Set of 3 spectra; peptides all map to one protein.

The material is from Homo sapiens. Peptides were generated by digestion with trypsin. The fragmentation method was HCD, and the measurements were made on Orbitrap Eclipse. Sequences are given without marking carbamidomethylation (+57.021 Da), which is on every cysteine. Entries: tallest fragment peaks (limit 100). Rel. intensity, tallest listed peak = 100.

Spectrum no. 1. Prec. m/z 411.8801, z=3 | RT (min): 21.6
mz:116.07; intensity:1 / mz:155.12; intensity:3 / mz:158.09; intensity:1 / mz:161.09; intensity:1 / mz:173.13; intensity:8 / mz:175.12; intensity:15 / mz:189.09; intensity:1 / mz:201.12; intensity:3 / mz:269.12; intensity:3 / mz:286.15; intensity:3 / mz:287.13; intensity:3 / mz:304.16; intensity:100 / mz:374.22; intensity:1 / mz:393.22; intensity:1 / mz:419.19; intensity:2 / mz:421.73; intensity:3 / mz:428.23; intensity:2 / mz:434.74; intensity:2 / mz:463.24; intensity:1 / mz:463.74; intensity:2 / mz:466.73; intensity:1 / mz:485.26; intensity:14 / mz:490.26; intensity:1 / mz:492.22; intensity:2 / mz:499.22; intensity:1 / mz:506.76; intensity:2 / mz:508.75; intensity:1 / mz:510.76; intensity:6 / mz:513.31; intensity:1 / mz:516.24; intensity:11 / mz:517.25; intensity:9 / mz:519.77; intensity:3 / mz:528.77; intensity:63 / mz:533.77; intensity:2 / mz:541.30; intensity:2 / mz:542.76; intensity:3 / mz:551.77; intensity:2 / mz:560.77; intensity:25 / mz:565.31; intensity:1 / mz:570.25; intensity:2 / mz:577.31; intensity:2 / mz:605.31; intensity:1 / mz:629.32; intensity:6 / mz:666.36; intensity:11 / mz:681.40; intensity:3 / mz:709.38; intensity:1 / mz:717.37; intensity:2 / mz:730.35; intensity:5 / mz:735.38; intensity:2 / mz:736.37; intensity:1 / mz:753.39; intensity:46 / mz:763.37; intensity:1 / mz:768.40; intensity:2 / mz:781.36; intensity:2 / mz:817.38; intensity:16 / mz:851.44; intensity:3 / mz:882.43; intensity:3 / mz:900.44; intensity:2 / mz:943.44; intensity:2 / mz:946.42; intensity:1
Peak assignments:
175.12,y1 +R
304.16,y2 +E
419.19,y3 +D
516.24,y4 +P
629.32,y5 +L
393.22,y6++ +R
466.73,y7++ +M[Oxidation]
517.25,y8++ +T
560.77,y9++ +S
201.12,b2 +IS
605.31,b5 +TM[Oxidation]R
158.09,y1-NH3
286.15,y2-H2O
287.13,y2-NH3
499.22,y4-NH3
768.40,y6-NH3
434.74,y7-CH4SO++
485.26,y8-CH4SO++
528.77,y9-CH4SO++
551.77,y9-H2O++
173.13,a2
577.31,a5
161.09,int(ST-CO)
189.09,int(ST)
492.22,int(STM[Oxidation]R)
Peptide: ISTM[Oxidation]RLPDER
How sure: confident, 99%

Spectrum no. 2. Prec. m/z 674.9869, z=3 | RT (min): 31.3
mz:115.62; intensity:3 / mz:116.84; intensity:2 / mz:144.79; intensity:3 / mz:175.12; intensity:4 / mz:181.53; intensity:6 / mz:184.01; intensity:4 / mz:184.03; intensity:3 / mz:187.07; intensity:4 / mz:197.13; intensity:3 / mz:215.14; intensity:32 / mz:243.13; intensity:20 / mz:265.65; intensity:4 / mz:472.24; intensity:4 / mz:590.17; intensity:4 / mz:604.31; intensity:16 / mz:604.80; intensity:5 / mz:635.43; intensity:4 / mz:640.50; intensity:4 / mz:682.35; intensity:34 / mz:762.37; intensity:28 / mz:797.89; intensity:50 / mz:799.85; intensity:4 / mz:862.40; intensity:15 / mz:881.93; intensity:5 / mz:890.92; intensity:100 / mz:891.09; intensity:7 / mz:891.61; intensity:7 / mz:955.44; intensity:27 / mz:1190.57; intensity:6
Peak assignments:
175.12,y1 +R
604.31,y10++
682.35,y12++ +GV
762.37,y13++ +C
797.89,y14++ +A
862.40,y15++ +E
890.92,y16++ +G
955.44,y17++ +E
243.13,b2 +LE
1190.57,y10-NH3
215.14,a2
187.07,int(EG)
Peptide: LEGEACGVYTPRCGQGLR
How sure: confident, 99%

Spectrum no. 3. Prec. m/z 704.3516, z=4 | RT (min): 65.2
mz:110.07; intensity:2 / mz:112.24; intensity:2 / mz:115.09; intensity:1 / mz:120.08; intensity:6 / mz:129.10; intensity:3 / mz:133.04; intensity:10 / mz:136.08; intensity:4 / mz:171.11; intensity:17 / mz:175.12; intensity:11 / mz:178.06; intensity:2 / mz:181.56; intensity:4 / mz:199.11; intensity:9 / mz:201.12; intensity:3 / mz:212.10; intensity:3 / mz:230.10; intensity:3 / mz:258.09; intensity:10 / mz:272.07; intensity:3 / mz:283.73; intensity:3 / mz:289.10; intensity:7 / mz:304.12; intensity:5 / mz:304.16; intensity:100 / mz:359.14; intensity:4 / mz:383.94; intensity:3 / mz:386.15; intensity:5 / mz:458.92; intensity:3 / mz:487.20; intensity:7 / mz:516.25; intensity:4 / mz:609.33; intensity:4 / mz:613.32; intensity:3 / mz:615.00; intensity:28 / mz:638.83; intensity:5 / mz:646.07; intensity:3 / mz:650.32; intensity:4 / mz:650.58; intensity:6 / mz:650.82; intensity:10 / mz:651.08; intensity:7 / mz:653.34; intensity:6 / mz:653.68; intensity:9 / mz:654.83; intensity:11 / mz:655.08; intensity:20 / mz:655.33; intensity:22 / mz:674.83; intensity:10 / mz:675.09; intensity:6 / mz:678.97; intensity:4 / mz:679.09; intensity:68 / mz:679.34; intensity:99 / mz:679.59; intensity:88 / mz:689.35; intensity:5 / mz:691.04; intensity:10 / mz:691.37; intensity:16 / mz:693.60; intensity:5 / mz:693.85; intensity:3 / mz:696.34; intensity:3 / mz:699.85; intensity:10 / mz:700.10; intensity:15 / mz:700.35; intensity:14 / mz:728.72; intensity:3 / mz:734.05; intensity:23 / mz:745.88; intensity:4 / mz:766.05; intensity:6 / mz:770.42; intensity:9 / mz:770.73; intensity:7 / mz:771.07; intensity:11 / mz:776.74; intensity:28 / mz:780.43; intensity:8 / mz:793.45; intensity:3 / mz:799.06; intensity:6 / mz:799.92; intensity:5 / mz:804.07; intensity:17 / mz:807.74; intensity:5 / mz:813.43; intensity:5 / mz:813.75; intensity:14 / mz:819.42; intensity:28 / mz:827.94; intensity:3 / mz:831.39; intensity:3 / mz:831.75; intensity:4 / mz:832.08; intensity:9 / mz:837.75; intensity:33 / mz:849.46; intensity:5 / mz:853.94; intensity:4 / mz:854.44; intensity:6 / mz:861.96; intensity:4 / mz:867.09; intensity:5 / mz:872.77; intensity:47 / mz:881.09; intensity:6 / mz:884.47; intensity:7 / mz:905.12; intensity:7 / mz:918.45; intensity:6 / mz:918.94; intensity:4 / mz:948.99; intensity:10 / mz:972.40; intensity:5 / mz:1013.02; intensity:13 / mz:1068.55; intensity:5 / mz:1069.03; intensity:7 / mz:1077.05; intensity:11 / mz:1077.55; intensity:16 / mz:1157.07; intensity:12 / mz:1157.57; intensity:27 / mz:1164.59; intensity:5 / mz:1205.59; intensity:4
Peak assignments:
175.12,y1 +R
304.16,y2 +E
516.25,y4 +PD
609.33,y10++
615.00,y15+++
653.34,y16+++ +D
691.04,y17+++ +L
734.05,y18+++ +E
1164.59,y19++ +Q
776.74,y19+++
819.42,y20+++ +Q
872.77,y21+++ +C
654.83,y21++++
905.12,y22+++ +P
679.09,y22++++
199.11,b2 +TP
359.14,b3 +C
487.20,b4 +Q
972.40,b8
837.75,b21+++
799.92,y13-NH3++
849.46,y14-NH3++
171.11,a2
699.85,prec-H2O++++
700.10,prec-NH3++++
386.15,int(PCQ)
133.04,imm C(cam)
653.68,y16+++ M+1
655.08,y21++++ M+1
655.33,y21++++ M+2
679.34,y22++++ M+1
679.59,y22++++ M+2
700.35,prec-NH3++++ M+1
Peptide: TPCQQELDQVLERISTMRLPDER
How sure: confident, 99%

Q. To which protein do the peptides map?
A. Insulin-like growth factor-binding protein 2 (IGFBP2, P18065).

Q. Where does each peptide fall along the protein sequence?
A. LEGEACGVYTPRCGQGLR (93-110), TPCQQELDQVLERISTMRLPDER (225-247), ISTMRLPDER (238-247).

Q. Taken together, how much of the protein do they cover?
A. A total of 41 of 325 residues (13%).